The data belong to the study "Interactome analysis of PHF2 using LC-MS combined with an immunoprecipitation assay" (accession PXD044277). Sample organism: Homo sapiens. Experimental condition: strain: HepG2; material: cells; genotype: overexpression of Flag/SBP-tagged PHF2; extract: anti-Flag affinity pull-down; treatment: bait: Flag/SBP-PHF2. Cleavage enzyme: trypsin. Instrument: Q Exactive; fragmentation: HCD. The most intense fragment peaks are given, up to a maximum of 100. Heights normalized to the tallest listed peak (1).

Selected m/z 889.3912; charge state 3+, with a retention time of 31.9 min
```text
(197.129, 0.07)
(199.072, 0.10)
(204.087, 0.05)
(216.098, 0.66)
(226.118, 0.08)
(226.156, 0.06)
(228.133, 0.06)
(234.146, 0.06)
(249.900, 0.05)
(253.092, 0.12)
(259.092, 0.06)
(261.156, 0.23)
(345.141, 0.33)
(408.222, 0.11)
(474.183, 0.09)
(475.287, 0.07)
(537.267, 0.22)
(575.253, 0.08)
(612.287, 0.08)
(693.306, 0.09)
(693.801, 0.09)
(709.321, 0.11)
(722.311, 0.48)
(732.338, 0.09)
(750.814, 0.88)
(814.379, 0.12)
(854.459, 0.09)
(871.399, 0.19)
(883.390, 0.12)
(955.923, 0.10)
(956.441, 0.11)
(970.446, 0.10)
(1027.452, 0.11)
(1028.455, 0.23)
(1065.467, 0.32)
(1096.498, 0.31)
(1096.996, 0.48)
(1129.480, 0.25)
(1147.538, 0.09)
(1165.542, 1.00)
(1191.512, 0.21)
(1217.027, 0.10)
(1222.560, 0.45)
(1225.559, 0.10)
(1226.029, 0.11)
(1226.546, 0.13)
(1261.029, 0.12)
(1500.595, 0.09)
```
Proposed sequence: SQEEPK(cm)DTFEHDPSESIDEFNK
Reliability: 35%
Other candidates: something else, probability 65%
Observed mass: 2665.152 Da
Peak annotations: 199.07 [b2-NH3], 216.10 [b2], 253.09 [internal HD], 259.09 [internal EE], 261.16 [y2], 345.14 [b3], 408.22 [y3], 474.18 [b4], 537.27 [y4], 693.80 [b11(2+)], 709.32 [y12(2+)], 883.39 [parent-H2O(3+)], 1097.00 [y18(2+)], 1147.54 [y10-H2O], 1165.54 [y10], 1217.03 [y20-H2O(2+)], 1226.03 [y20(2+)]